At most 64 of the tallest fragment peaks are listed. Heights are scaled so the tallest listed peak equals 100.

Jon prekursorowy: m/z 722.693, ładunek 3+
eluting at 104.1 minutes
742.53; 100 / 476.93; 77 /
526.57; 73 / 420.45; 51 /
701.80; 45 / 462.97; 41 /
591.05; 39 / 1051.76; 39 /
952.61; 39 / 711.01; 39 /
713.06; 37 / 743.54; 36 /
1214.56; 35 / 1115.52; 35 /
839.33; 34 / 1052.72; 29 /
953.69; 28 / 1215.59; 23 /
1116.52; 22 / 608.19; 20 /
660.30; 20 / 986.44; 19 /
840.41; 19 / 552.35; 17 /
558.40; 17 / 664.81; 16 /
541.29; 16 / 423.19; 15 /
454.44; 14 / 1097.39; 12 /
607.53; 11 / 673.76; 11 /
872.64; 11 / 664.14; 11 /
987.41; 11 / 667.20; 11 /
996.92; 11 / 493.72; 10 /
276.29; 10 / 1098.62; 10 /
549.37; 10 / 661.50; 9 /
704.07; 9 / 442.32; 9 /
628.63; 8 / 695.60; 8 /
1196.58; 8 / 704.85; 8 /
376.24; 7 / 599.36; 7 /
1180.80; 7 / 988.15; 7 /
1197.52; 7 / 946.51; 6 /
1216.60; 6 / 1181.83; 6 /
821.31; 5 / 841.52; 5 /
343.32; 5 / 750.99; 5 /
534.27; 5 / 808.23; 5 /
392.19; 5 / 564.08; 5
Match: [TMT6plex]-IVVSNPIVEM[Oxidation]DGDEM[Oxidation]TR
Reliability: 99%
Lower-ranked matches: none close
PTMs: a TMT 6/10/11-plex tag on the N-terminus, oxidation on M10 and oxidation on M15 | Matched intensity: 73% | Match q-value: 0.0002 | Organism: Paratrimastix pyriformis | Residues the ladder does not order: V3-S4, P6-I7, D11-D13
Peaks accounted for:
y2: 276.29
b1: 343.32
y7(2+) or b6(2+): 420.45
y3: 423.19
b2: 442.32
b7(2+): 476.93
y8(2+): 493.72
b8(2+): 526.57
y4-H2O: 534.27
y9-H2O(2+): 549.37
y4: 552.35
y9(2+): 558.40
b9(2+): 591.05
y10(2+): 608.19
b4: 628.63
y12-H2O(2+): 704.07
y12(2+): 713.06
b5: 742.53
b5 isotope: 743.54
b13(2+): 808.23
y7-H2O: 821.31
y7: 839.33
y7 isotope: 840.41
b14(2+): 872.64
b7: 952.61
b7 isotope: 953.69
y8: 986.44
y8 isotope: 987.41
b16(2+): 996.92
b8: 1051.76
b8 isotope: 1052.72
y9: 1115.52
y9 isotope: 1116.52
b9: 1180.80
b9 isotope: 1181.83
y10-H2O: 1196.58
y10: 1214.56
y10 isotope: 1215.59

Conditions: Organism of origin: Paratrimastix pyriformis. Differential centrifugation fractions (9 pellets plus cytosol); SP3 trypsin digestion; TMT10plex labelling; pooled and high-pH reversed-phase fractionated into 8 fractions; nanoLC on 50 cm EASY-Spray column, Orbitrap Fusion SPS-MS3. Sample details: material: cells; tmt channels: differential centrifugation subcellular fractions (LOPIT). Protease for the digest: trypsin. MS/MS on Orbitrap Fusion, fragmentation by CID. Fragment tolerance: 0.5 m/z.